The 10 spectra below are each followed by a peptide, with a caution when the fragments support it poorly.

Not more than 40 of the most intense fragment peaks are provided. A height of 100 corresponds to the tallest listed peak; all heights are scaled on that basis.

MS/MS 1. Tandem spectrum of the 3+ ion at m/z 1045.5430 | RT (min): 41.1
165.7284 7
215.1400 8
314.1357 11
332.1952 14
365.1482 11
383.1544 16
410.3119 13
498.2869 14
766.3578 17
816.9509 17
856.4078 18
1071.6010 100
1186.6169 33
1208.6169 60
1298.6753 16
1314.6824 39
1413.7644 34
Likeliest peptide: AIFLDYDGTLVPESSIVQDPSNEVVSVLK
Reliability: toss-up
Annotated peaks:
215.14  y4-NH3^2
314.14  int. PES
332.20  b3
1071.60  y10
1186.62  y11
1208.62  b11
1314.68  y12
1413.76  y13

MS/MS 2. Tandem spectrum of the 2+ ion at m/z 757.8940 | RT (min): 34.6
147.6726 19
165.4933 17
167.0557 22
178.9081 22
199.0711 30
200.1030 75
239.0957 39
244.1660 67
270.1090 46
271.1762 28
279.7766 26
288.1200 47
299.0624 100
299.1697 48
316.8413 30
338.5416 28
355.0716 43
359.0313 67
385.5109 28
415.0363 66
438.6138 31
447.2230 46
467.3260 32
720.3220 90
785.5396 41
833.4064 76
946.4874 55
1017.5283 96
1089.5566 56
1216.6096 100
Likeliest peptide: GAAVQAAILSGEGNEK
Reliability: very likely
Annotated peaks:
200.10  b3
271.18  a4
299.17  b4
447.22  y4
720.32  y7
833.41  y8
946.49  y9
1017.53  y10
1216.61  y12

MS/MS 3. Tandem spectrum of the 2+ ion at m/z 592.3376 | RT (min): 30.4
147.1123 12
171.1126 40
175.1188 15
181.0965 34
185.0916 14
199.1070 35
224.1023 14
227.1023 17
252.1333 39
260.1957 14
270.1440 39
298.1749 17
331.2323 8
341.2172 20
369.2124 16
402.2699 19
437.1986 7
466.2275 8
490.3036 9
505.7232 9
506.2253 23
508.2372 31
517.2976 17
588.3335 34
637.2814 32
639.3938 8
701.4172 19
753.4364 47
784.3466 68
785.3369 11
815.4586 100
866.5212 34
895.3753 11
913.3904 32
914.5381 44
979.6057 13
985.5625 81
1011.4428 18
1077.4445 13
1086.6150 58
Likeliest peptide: PTAVNLADAALK
Reliability: near certain
Annotated peaks:
147.11  y1
171.11  a2
181.10  b2-H2O
199.11  b2
252.13  b3-H2O
260.20  y2
270.14  b3
331.23  y3
341.22  a4
369.21  b4
402.27  y4
466.23  b5-NH3
517.30  y5
588.33  y6
701.42  y7
815.46  y8
985.56  y10
1086.62  y11

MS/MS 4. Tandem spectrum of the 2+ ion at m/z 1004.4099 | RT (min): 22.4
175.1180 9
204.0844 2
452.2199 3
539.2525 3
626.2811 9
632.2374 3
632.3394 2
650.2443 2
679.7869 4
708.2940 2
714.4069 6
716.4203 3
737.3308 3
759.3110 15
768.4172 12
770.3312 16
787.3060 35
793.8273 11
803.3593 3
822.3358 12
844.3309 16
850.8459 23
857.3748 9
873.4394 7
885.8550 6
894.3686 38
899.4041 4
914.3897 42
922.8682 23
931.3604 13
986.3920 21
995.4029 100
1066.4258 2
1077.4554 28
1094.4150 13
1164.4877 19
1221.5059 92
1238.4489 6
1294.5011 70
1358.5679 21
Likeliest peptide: YGSGGGGGGHGSYGSGSSSGGYR
Reliability: near certain
Annotated peaks:
175.12  y1
452.22  y4
539.25  y5
626.28  y6
632.24  b9-H2O
650.24  b9
679.79  y14^2
708.29  y15^2
759.31  a10
770.33  y8
787.31  b10
793.83  y18^2
822.34  y19^2
844.33  b11
850.85  y20^2
857.37  y9
885.86  y21-NH3^2
894.37  y21^2
914.39  y10
922.87  y22^2
931.36  b12
995.40  precursor-H2O^2
1066.43  a13
1077.46  y11
1094.42  b13
1164.49  y12
1221.51  y13
1238.45  b15
1358.57  y14

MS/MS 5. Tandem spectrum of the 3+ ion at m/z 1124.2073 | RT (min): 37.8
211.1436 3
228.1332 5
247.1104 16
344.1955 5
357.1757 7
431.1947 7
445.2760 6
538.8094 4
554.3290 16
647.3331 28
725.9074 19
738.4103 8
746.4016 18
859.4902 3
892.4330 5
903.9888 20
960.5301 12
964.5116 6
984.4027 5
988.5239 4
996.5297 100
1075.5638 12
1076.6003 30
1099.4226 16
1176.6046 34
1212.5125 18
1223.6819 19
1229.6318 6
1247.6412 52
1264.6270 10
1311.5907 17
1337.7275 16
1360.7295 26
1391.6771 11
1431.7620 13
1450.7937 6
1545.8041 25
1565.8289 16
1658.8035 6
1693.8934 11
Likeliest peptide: ILQHIEEGNMVYGDIAYLVLDEADTMFDR
Reliability: very likely
Annotated peaks:
892.43  b16^2
984.40  y8
1099.42  y9
1212.51  y10
1264.63  b11
1311.59  y11

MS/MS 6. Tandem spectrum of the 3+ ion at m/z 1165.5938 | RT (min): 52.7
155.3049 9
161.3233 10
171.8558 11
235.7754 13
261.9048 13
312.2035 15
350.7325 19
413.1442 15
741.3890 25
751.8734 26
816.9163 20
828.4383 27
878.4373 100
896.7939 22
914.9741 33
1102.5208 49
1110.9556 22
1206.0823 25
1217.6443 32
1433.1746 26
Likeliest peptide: MNPLVSVLHLYDVANAPGVTADISHMDTSAVVR isolated at M+2
Reliability: toss-up
Annotated peaks:
741.39  b7
751.87  y14^2
878.44  y8
1102.52  y10

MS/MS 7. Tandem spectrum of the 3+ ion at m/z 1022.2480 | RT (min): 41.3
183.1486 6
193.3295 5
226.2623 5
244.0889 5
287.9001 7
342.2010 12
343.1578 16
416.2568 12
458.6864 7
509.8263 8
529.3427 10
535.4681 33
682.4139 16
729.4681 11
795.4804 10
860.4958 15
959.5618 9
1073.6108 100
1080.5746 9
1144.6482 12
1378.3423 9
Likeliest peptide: VQDLLLLDVTPLSLGLETAGGVMTVLIQR
Reliability: very likely
Annotated peaks:
342.20  int. DLL
343.16  b3
416.26  y3
529.34  y4
682.41  b6
729.47  y6
795.48  b7
860.50  y7
959.56  y8
1073.61  y10
1144.65  y11

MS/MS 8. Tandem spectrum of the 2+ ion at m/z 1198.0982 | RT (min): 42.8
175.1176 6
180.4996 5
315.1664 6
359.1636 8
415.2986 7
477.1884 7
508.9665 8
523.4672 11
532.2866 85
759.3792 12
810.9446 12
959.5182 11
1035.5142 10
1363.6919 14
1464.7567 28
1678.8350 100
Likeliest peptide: FDGALNVDVTEFQTNLVPYPR
Reliability: very likely
Annotated peaks:
175.12  y1
532.29  y4
959.52  y8
1363.69  y11
1464.76  y12
1678.84  y14

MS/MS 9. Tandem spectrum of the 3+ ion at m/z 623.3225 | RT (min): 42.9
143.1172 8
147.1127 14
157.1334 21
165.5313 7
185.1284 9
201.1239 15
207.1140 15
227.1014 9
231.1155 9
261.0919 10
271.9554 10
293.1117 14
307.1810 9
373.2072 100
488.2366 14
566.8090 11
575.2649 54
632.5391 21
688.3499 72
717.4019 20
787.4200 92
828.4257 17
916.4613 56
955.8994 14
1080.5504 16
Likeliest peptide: FKELAQAYEVLSDPEK isolated at M+1
Reliability: near certain
Annotated peaks:
147.11  y1
157.13  int. LA-CO
185.13  int. LA
201.12  int. LS
227.10  int. PE
293.11  int. YE
373.21  y3
488.24  y4
575.26  y5
688.35  y6
717.40  b6
787.42  y7
916.46  y8

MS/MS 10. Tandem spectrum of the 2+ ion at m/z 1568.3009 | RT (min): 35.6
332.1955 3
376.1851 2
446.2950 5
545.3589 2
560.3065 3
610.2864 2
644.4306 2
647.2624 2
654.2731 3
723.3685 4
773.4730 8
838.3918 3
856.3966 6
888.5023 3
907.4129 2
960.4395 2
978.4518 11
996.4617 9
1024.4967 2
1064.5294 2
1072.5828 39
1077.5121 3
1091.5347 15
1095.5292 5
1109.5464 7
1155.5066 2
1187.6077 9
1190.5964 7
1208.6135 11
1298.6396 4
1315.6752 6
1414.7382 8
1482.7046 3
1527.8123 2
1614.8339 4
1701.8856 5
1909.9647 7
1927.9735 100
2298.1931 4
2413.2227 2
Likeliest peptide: AIFLDYDGTLVPESSIVQDPSN(deam)EVVSVLK
Reliability: near certain
Annotated peaks:
332.20  b3
376.19  int. FLD
446.30  y4
545.36  y5
560.31  b5
644.43  y6
723.37  b6
773.47  y7
838.39  b7
888.50  y8
978.45  b9-H2O
996.46  b9
1072.58  y10
1091.53  b10-H2O
1109.55  b10
1187.61  y11
1190.60  b11-H2O
1208.61  b11
1298.64  y12-NH3
1315.68  y12
1414.74  y13
1527.81  y14
1701.89  y16
1909.96  y18-H2O
1927.97  y18
2298.19  y22
2413.22  y23

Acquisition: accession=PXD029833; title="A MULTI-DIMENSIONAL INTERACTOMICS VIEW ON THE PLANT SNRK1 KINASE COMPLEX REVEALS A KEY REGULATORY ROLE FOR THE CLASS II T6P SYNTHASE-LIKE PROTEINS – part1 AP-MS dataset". The sample was prepared from Arabidopsis thaliana. Proteolytic enzyme: trypsin.